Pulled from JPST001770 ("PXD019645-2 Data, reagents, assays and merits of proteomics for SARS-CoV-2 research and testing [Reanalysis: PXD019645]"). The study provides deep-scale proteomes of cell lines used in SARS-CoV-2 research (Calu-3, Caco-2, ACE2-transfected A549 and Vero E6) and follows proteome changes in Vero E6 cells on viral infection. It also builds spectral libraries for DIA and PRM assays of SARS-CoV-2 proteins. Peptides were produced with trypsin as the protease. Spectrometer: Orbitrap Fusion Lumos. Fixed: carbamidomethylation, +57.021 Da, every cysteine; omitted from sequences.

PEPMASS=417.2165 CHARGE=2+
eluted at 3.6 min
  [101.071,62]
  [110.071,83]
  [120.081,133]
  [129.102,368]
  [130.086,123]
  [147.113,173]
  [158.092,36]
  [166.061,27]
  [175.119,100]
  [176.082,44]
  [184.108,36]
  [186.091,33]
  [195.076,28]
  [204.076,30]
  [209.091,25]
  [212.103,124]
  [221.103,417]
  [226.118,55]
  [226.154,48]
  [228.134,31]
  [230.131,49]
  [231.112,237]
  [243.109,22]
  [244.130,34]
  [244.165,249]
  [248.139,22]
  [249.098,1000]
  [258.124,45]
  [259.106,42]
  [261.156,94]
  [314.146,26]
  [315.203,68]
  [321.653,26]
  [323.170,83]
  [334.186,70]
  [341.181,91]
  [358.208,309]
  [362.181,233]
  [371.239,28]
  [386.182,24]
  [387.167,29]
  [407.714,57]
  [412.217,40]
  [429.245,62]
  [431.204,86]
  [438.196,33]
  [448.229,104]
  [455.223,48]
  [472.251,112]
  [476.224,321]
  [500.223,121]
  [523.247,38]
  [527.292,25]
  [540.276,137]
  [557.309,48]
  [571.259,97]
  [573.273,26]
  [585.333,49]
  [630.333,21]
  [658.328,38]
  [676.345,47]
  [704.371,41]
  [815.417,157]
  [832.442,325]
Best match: [Gln->pyro-Glu]-QHINPNK
ID confidence: very high, 99%
Mods: cyclisation to pyroglutamate on the N-terminus
Precursor error: -0.8 ppm
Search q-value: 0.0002
Measured neutral mass: 832.418 Da
Residues the ladder does not order: Q1-H2
Ions assigned: 147.113 is y1, 261.156 is y2, 358.208 is y3, 472.251 is y4, 585.333 is y5, 249.098 is b2, 362.181 is b3, 476.224 is b4, 573.273 is b5, 129.102 is y1-H2O, 130.086 is y1-NH3, 244.130 is y2-NH3, 341.181 is y3-NH3, 455.223 is y4-NH3, 221.103 is a2, 334.186 is a3, 448.229 is a4, 184.108 is internal NP-CO, 212.103 is internal NP, 228.134 is internal IN, 101.071 is Q immonium, 110.071 is H immonium